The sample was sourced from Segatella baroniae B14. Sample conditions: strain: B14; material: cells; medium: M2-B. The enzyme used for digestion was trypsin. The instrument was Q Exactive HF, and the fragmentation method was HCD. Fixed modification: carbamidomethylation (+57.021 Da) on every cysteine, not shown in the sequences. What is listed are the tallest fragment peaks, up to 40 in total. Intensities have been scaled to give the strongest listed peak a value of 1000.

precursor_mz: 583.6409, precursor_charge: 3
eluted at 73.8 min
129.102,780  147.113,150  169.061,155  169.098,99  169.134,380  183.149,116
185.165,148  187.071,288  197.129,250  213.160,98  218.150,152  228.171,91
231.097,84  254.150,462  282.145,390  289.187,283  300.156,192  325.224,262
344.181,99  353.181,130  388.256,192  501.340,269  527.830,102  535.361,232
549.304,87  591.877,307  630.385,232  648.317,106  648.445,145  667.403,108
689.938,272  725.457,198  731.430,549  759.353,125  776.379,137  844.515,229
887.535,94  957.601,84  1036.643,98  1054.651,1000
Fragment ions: 147.11 -> y1, 648.32 -> y6, 776.38 -> y7, 213.16 -> b2, 129.10 -> y1-H2O, 759.35 -> y7-NH3, 185.17 -> a2
Proposed sequence: IVADFLNSIQTVDGEK
Confidence in the match: strong
Competing matches: -
Mods: none
Molecular formula: C77H125N19O27
Theoretical neutral mass: 1747.8992 Da
Precursor error: +0.9 ppm
Source protein: Mannan endo-1,4-beta-mannosidase (PBR_0356, D8DY07)
Protein's organism: Segatella baroniae
Measured neutral mass: 1747.901 Da
Likely interfering peptide: EGIAPVKPILTELVAAK, 3+, precursor 583.69. Ions: 187.07 -> b2, 218.15 -> y2, 289.19 -> y3, 300.16 -> b3, 388.26 -> y4, 501.34 -> y5, 630.39 -> y6, 731.43 -> y7, 844.52 -> y8, 957.60 -> y9, 1054.65 -> y10